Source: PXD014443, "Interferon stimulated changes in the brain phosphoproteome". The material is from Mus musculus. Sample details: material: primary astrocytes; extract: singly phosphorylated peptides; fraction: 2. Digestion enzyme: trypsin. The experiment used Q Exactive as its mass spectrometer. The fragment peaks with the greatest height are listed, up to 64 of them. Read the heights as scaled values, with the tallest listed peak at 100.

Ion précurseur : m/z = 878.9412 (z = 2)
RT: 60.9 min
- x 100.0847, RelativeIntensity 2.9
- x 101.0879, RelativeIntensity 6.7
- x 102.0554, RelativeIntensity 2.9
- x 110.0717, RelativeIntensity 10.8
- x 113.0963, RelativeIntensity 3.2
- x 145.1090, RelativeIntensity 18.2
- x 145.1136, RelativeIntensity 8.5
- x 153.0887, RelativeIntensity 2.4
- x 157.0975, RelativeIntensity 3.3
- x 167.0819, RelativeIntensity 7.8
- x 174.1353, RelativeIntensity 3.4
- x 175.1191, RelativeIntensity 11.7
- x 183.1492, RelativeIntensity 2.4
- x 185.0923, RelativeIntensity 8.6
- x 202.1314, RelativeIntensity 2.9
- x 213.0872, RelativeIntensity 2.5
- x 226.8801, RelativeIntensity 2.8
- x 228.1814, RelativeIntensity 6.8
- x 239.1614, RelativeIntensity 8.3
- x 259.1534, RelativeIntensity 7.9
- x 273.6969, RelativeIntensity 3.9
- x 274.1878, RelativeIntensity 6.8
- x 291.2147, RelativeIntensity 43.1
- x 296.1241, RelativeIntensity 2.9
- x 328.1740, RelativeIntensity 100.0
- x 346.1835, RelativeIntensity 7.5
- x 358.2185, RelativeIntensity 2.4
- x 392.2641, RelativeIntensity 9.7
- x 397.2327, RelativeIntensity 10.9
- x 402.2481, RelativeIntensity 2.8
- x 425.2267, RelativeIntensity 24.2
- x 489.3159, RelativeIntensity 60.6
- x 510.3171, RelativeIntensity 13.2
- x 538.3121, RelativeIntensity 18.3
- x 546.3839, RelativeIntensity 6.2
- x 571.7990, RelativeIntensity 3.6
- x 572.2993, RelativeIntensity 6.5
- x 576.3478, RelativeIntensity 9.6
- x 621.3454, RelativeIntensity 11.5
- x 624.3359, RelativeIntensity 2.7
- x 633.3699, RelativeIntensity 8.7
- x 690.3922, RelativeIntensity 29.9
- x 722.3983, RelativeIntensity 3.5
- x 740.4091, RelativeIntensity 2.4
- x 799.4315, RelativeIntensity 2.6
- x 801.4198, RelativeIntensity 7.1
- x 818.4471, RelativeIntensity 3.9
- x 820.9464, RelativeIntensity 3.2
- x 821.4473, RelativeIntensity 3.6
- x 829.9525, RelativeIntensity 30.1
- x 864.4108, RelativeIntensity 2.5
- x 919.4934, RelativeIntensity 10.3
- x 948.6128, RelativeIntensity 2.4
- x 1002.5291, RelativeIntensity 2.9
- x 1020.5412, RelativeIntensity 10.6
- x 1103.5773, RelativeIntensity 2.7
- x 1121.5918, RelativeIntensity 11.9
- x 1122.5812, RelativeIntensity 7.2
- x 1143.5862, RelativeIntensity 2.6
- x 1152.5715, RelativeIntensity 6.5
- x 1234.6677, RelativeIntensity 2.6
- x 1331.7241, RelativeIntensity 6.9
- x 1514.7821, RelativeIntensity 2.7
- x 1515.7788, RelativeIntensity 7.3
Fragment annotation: 291.21 is y1 +K(+144.10), 392.26 is y2 +T, 489.32 is y3 +P, 576.35 is y4 +S, 633.37 is y5 +G, 690.39 is y6 +G, 818.45 is y7 +Q, 919.49 is y8 +T, 1020.54 is y9 +T, 1121.59 is y10 +T, 1234.67 is y11 +L, 1331.72 is y12 +P, 202.13 is b1 +(+144.10)-G, 259.15 is b2 +G, 274.19 is y1-NH3, 801.42 is y7-NH3, 1002.53 is y9-H2O, 1103.58 is y10-H2O, 328.17 is b3-H3PO4, 425.23 is b4-H3PO4, 538.31 is b5-H3PO4, 740.41 is b7-H3PO4, 174.14 is a1, 829.95 is p-H3PO4++, 157.10 is SP-CO internal, 167.08 is SP-H2O internal, 185.09 is SP internal, 145.11 is whole tag
Putative peptide: (+144.10)-GGS(+79.97)PLTTTQGGSPTK(+144.10) 0.99
Precursor error: +1.7 ppm
Cleavages seen: 14 of 14
Source protein: Catenin delta-2 (Ctnnd2, O35927)
Protein positions: 262-276
Organism: Mus musculus
Residues whose order the peaks leave open: none